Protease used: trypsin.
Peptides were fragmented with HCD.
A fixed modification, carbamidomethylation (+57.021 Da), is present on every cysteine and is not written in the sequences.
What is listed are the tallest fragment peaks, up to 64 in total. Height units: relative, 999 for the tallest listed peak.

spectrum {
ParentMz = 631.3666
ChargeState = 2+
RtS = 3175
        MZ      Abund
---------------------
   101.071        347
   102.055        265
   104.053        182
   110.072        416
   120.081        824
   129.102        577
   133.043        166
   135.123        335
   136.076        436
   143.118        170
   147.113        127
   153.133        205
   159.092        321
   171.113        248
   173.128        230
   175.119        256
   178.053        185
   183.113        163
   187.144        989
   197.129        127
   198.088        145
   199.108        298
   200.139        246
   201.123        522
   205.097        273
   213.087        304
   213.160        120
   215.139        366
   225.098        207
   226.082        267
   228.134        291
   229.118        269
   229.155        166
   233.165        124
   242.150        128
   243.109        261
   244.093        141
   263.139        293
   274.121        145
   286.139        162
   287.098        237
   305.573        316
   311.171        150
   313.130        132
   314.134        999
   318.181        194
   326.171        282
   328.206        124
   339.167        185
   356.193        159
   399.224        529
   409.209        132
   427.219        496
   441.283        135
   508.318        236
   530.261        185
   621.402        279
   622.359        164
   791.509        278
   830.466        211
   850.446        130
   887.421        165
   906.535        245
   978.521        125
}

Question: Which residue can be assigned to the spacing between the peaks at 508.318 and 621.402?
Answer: The gap amounts to 113.084; the matching residue is leucine or isoleucine (L/I) at residue mass 113.084.

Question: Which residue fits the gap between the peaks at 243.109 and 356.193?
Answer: Between the peaks lies a gap of 113.084, matching leucine or isoleucine (L/I), for which the residue mass is 113.084.

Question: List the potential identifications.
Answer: QNLDGLLNQLK[Label:13C(6)]
Estimated probability: 0.99

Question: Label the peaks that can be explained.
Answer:
y1	153.133
y4	508.318
y5	621.402
y7	791.509
y8	906.535
b2	243.109
b3	356.193
y1-18	135.123
b2-18	225.098
b2-17	226.082
b3-17	339.167
b8-18	850.446
a1	101.071
p-18^2+	622.359

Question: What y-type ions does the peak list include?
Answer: y1, y4, y5, y7 and y8.

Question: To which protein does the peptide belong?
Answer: Cytoplasmic dynein 1 heavy chain 1 (Dync1h1, Q9JHU4), residues 1359 to 1369.

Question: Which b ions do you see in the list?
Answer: b2 and b3.